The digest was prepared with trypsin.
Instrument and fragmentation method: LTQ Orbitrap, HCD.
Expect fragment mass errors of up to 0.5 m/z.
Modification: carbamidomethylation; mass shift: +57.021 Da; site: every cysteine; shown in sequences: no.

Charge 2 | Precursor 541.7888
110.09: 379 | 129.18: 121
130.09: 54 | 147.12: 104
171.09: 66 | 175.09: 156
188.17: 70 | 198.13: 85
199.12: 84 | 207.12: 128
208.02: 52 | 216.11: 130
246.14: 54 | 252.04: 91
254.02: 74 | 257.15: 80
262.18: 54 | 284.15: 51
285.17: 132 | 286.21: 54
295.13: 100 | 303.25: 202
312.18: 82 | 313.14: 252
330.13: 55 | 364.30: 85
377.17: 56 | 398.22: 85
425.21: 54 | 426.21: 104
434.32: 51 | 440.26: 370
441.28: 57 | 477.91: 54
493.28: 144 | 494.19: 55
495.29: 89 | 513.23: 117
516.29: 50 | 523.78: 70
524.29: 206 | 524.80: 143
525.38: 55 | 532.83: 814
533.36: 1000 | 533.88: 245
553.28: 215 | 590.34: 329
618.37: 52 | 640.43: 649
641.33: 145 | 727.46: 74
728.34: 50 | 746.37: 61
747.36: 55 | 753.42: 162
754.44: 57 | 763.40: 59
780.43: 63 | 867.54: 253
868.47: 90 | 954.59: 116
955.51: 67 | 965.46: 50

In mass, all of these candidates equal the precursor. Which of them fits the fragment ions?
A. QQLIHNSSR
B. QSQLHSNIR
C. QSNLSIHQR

C, i.e. QSNLSIHQR. The counts of b and y ions that match are 5 for A, 7 for B and 14 for C.

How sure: almost certain
Peak annotations: y1 (175.09); y2 (303.25); y3 (440.26); y4 (553.28); y5 (640.43); y6 (753.42); y6 2+ (377.17); y7 (867.54); y7 2+ (434.32); y8 (954.59); y8 2+ (477.91); b2 (216.11); b3 (330.13); b7 (780.43); y2-H2O (285.17); b2-H2O (198.13); b3-H2O (312.18); b3-NH3 (313.14); b4-H2O (425.21); b4-NH3 (426.21); b5-NH3 (513.23); b7-NH3 (763.40); a2 (188.17); p-H2O 2+ (532.83); imm H (110.09); y3 isotope (441.28); y5 isotope (641.33); y6 isotope (754.44); y7 isotope (868.47); y8 isotope (955.51)